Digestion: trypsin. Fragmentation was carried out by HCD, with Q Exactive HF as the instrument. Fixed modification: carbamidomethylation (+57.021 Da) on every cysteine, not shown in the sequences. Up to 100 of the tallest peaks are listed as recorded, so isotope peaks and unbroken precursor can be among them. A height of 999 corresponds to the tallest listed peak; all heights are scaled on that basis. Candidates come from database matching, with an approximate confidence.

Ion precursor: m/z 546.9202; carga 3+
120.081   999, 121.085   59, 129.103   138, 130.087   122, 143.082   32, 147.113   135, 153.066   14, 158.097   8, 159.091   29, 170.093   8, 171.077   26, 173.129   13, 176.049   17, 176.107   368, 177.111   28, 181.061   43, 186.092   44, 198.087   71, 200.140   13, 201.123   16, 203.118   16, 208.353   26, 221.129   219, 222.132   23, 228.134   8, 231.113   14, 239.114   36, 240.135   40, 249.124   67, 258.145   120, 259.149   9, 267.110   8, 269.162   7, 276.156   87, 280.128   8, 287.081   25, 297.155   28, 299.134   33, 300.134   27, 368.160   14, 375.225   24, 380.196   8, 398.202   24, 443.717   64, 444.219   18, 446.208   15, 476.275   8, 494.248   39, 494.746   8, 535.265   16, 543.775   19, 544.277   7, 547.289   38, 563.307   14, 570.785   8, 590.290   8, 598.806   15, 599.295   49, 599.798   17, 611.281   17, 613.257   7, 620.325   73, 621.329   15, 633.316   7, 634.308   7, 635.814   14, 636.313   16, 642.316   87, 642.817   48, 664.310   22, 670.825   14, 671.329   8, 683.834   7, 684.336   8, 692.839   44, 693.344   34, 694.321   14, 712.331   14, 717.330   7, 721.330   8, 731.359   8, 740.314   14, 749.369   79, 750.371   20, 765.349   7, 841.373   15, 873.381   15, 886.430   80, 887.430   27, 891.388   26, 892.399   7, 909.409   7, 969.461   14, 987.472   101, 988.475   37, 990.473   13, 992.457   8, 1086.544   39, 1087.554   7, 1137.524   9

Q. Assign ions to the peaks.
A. 147.113 y1; 276.156 y2; 375.225 y3; 476.275 y4; 563.307 y5; 620.325 y6; 749.369 y7; 886.430 y8; 443.717 y8++; 987.472 y9; 1086.544 y10; 543.775 y10++; 129.103 y1-H2O; 130.087 y1-NH3; 258.145 y2-H2O; 731.359 y7-H2O; 969.461 y9-H2O; 535.265 y10-NH3++; 598.806 y11-H2O++; 599.295 y11-NH3++; 368.160 internal THE; 259.149 y2-H2O 13C; 444.219 y8++ 13C; 544.277 y10++ 13C; 599.798 y11-NH3++ 13C; 621.329 y6 13C; 750.371 y7 13C; 887.430 y8 13C; 988.475 y9 13C; 1087.554 y10 13C

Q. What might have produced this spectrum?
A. YTCQVTHEGSTVEK
Confidence: 0.99

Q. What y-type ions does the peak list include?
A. y1, y2, y3, y4, y5, y6, y7, y8, y9 and y10.

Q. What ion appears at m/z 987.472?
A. m/z 987.472 is assigned as y9, that is, the last 9 residues (THEGSTVEK), charge 1+.

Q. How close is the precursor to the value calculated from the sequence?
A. Calc. m/z 546.9191, error +2.0 ppm.

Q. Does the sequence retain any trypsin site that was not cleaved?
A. No, none.